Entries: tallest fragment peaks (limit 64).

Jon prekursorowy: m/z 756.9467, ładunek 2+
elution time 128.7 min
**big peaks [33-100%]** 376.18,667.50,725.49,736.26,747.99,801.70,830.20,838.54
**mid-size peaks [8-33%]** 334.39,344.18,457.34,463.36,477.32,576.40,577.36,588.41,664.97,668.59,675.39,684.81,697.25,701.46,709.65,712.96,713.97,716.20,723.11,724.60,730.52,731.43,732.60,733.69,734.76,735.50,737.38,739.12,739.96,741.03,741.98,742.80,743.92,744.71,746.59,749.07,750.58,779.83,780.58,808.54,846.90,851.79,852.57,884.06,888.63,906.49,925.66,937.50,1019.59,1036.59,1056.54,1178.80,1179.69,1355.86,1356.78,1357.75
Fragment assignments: 747.99 p-H2O^2; 838.54 y5; 376.18 y1; 675.39 y4 or b4; 1019.59 b7-NH3; 576.40 y3; 925.66 y6; 937.50 b6; 1036.59 b7; 463.36 y6^2; 477.32 y2; 588.41 b3; 1056.54 y7; 457.34 b2; 577.36 y3 iso1; 344.18 b1
Proposed sequence: (+229.16)-NLMSYVVTK(+229.16) [99%]
Monoisotopic mass: 1511.8787 Da | Matched intensity: 30% | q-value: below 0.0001 | From protein: LETM1 domain-containing protein 1 (LETMD1, Q6P1Q0) | Position in protein: 55-63 | Taxon: Homo sapiens | Precursor neutral mass: 1511.879 Da

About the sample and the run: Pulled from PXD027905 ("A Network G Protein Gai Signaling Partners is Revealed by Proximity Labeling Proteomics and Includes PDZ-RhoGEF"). Sample species: Homo sapiens. Proteins were digested with trypsin. Data were collected with CID fragmentation on Orbitrap Fusion. Fragments were measured at unit resolution, so match them within 0.5 m/z.